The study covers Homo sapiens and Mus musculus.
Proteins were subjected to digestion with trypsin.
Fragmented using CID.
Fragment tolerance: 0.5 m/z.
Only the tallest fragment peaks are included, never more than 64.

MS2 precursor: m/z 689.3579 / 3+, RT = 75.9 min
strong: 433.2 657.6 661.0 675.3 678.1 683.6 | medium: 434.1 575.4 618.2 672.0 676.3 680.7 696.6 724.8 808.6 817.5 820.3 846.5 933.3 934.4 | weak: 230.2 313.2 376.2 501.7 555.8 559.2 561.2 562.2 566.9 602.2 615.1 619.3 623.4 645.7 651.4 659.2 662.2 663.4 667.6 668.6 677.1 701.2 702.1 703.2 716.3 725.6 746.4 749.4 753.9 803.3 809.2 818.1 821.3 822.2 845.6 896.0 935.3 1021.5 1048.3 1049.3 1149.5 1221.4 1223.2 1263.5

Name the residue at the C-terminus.
K, lysine.

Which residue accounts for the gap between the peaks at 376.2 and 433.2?
The gap comes to 57.0. The residue that fits is glycine (G), residue mass 57.0.

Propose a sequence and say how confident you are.
[TMT6plex]-DQEFAIDTNGAGGQGK[TMT6plex] (99%)

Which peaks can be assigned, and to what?
mz,ion
661.0,b10^2+
683.6,p-18^3+
433.2,y2
675.3,y5
933.3,b6
676.3,y5 M+1
696.6,b11^2+
817.5,b14^2+
434.1,y2 M+1
618.2,y4
724.8,b12^2+
820.3,b5
575.4,b8^2+
561.2,y3
376.2,y1
659.2,y12^2+
1048.3,b7
602.2,b3
749.4,b4
821.3,b5 M+1
1149.5,b8
746.4,y6
1263.5,b9

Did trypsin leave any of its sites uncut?
It has none.

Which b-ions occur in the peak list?
b3, b4, b5, b6, b7, b8, b9, b10, b11, b12 and b14.

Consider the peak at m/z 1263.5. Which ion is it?
m/z 1263.5 represents b9, namely the first 9 residues (DQEFAIDTN), charge 1+.